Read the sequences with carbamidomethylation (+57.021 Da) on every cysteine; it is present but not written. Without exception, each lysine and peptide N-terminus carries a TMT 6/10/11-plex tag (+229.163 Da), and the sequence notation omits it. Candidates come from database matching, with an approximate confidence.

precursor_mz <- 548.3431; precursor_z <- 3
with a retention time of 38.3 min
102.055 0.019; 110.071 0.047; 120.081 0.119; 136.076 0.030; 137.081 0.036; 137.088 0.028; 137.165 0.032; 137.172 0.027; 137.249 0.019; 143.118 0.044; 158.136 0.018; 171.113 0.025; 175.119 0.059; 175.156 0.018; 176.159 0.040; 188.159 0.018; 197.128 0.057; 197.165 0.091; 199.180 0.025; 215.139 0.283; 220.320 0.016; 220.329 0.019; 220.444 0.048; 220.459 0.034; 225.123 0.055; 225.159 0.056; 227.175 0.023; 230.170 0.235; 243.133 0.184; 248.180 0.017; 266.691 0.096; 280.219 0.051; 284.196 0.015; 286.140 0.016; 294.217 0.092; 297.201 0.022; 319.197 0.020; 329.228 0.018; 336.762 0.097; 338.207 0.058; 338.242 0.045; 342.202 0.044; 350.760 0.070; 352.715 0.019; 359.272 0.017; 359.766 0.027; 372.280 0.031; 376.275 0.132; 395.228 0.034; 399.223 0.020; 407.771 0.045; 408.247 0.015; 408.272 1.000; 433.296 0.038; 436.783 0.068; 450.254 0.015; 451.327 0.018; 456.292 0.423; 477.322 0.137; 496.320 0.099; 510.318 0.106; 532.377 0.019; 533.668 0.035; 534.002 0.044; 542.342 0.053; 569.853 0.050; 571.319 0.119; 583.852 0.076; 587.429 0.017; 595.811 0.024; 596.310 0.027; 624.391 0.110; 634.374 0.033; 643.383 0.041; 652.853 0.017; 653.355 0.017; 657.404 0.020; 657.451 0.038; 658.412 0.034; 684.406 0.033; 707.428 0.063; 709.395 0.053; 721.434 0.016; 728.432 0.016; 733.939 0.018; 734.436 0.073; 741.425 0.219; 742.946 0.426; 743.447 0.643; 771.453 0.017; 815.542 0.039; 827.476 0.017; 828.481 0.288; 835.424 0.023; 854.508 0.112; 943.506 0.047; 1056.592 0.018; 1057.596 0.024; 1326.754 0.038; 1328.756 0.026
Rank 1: KIN[+0.9840]GFFTK, probability 99%
Chemical formula: C70[13C]12H130N13[15N]3O18
Calculated monoisotopic mass: 1642.0063 Da
Precursor error: +0.7 ppm
Cleavages seen: 7 of 7
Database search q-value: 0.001
Protein match: Formate dehydrogenase-N subunit alpha (fdnG, A0ABX6NIA5)
Position in protein: 682-689
Taxon: Oceanidesulfovibrio marinus
Measured neutral mass: 1642.007 Da
Stretches of unproven order: none
Assigned peaks:
m/z 120.081: imm(F)
m/z 230.170: tag ion
m/z 286.140: internal IN[+0.9840]G
m/z 294.217: b(1)^2
m/z 350.760: b(2)^2
m/z 376.275: y(1)
m/z 408.272: b(3)^2
m/z 436.783: b(4)^2
m/z 477.322: y(2)
m/z 510.318: b(5)^2
m/z 542.342: p-18^3
m/z 583.852: b(6)^2
m/z 587.429: b(1)
m/z 624.391: y(3)
m/z 634.374: b(7)^2
m/z 771.453: y(4)
m/z 815.542: b(3)
m/z 828.481: y(5)
m/z 943.506: y(6)
m/z 1056.592: y(7)

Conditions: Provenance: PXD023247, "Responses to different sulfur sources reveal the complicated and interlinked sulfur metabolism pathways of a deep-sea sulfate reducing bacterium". The origin of the sample is Oceanidesulfovibrio marinus. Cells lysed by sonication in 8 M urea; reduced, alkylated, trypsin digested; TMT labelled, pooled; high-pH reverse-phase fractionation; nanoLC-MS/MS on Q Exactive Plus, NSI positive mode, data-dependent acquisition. Experimental condition: run type: fraction series; strain: CS1; material: cells. Protease for the digest: trypsin. Run on Q Exactive Plus, fragmented with HCD.